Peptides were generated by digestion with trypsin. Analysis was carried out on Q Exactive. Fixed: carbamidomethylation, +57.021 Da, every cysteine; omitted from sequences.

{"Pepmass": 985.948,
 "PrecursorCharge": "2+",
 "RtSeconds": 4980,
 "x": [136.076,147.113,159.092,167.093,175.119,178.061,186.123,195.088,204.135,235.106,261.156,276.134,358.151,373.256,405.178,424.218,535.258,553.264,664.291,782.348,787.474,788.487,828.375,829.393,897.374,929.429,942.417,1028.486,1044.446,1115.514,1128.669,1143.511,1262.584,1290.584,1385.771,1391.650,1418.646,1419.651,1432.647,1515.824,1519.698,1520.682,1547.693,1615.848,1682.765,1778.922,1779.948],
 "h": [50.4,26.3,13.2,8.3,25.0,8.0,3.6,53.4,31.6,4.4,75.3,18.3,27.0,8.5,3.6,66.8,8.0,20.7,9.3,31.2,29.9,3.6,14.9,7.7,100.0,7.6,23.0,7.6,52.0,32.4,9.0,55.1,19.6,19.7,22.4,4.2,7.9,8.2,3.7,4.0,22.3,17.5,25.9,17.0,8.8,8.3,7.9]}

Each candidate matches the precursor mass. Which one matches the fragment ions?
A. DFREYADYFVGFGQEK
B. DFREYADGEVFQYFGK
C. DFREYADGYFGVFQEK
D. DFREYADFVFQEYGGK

Choice D (DFREYADFVFQEYGGK). Matching b and y ions: 3 for A, 4 for B, 3 for C and 12 for D.

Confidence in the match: near certain, 99%
What each peak is:
  147.113 y1
  204.135 y2
  261.156 y3
  424.218 y4
  553.264 y5
  782.348 b6
  897.374 b7
  1044.446 b8
  1143.511 b9
  1290.584 b10
  1418.646 b11
  1547.693 b12
  186.123 y2-H2O
  535.258 y5-H2O
  664.291 y6-NH3
  235.106 a2
  1115.514 a9
  1262.584 a10
  276.134 int(FQ)
  405.178 int(FQE)
  136.076 imm(Y)
  1419.651 b11 M+1